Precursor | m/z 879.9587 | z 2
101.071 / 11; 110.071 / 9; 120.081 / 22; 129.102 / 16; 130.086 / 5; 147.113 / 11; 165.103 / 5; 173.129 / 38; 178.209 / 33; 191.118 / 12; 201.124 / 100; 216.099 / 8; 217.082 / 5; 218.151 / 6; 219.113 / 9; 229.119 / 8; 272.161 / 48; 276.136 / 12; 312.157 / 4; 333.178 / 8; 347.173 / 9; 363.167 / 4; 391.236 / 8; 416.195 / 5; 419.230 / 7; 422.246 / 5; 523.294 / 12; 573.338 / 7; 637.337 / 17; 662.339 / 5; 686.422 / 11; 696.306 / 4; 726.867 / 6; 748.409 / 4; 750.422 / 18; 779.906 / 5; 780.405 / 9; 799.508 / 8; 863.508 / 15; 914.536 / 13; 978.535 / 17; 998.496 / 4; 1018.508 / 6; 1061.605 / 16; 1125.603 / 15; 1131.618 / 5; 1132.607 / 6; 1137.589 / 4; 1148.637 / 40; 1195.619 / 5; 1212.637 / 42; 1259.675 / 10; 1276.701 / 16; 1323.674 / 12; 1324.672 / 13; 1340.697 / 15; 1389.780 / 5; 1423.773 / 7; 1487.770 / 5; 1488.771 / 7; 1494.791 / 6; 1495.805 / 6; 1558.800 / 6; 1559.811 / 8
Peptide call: SIAFQSFDILNTM[+15.9949]KK, 0.99
Modifications: oxidation on M13; Calculated monoisotopic mass: 1757.9022 Da; Mass error: +0.4 ppm; Cleavages seen: 12 of 14; Stretches of unproven order: S1-I2, M13-K14
Explained peaks: 101.071: immonium Q | 120.081: immonium F | 129.102: y1-H2O | 130.086: y1-NH3 | 147.113: y1 | 173.129: a2 | 191.118: internal-AF-CO | 201.124: b2 | 216.099: internal-QS | 219.113: internal-AF | 229.119: internal-DI | 272.161: b3 | 276.136: internal-FQ | 347.173: internal-AFQ | 363.167: internal-FQS | 391.236: a4 | 419.230: b4 | 422.246: y3 | 523.294: y4 | 573.338: y5-CH4SO | 637.337: y5 | 662.339: y11-NH3²⁺ | 686.422: y6-CH4SO | 750.422: y6 | 779.906: y13²⁺ | 799.508: y7-CH4SO | 863.508: y7 | 914.536: y8-CH4SO | 978.535: y8 | 1061.605: y9-CH4SO | 1125.603: y9 | 1148.637: y10-CH4SO | 1195.619: y10-NH3 | 1212.637: y10 | 1276.701: y11-CH4SO | 1323.674: y11-NH3 | 1324.672: y11-NH3 iso1 | 1340.697: y11 | 1423.773: y12-CH4SO | 1487.770: y12 | 1488.771: y12 iso1 | 1494.791: y13-CH4SO | 1495.805: y13-CH4SO iso1 | 1558.800: y13 | 1559.811: y13 iso1

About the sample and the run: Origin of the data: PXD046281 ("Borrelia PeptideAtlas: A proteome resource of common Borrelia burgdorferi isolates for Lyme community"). The sample analysed here came from Borreliella burgdorferi.